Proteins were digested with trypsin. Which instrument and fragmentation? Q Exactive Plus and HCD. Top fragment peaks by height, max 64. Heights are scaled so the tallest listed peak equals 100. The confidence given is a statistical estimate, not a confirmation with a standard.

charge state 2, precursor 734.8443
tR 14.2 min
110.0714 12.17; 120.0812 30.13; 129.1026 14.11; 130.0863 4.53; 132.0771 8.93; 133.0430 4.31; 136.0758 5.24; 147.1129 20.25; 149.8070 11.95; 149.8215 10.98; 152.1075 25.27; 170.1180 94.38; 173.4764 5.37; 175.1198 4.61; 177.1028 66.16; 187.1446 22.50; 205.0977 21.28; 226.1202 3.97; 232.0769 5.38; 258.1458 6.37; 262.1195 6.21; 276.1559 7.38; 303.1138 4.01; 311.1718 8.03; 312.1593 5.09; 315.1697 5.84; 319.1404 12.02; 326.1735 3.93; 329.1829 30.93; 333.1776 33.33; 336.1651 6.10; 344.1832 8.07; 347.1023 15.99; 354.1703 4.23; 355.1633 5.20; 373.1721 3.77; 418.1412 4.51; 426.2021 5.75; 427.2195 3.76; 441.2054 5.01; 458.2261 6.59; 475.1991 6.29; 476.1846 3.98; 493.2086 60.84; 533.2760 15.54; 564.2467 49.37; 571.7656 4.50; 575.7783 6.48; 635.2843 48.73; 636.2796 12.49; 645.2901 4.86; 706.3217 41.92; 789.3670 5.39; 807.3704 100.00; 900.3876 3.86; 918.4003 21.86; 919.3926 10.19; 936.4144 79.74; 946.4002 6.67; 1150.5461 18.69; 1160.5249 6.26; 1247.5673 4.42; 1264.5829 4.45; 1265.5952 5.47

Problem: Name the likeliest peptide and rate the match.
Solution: GFNK[hydroxyisobutyryl]ETAAAC[Carbamidomethyl]GEK - 0.90

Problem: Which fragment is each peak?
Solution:
* 147.1129 = y1
* 276.1559 = y2
* 333.1776 = y3
* 493.2086 = y4
* 564.2467 = y5
* 635.2843 = y6
* 706.3217 = y7
* 807.3704 = y8
* 936.4144 = y9
* 1150.5461 = y10
* 575.7783 = y10++
* 1264.5829 = y11
* 205.0977 = b2
* 319.1404 = b3
* 533.2760 = b4
* 129.1026 = y1-H2O
* 130.0863 = y1-NH3
* 258.1458 = y2-H2O
* 315.1697 = y3-H2O
* 475.1991 = y4-H2O
* 476.1846 = y4-NH3
* 789.3670 = y8-H2O
* 918.4003 = y9-H2O
* 919.3926 = y9-NH3
* 1247.5673 = y11-NH3
* 645.2901 = b5-NH3
* 177.1028 = a2
* 232.0769 = int(AC[Carbamidomethyl])
* 262.1195 = int(FN)
* 303.1138 = int(AAC[Carbamidomethyl])
* 326.1735 = int(K[hydroxyisobutyryl]E-H2O)
* 329.1829 = int(NK[hydroxyisobutyryl])
* 344.1832 = int(K[hydroxyisobutyryl]E)
* 347.1023 = int(C[Carbamidomethyl]GE)
* 373.1721 = int(ETAA)
* 418.1412 = int(AC[Carbamidomethyl]GE)
* 458.2261 = int(NK[hydroxyisobutyryl]E)
* 120.0812 = immonium F
* 133.0430 = immonium C(cam)
* 1265.5952 = y11 isotope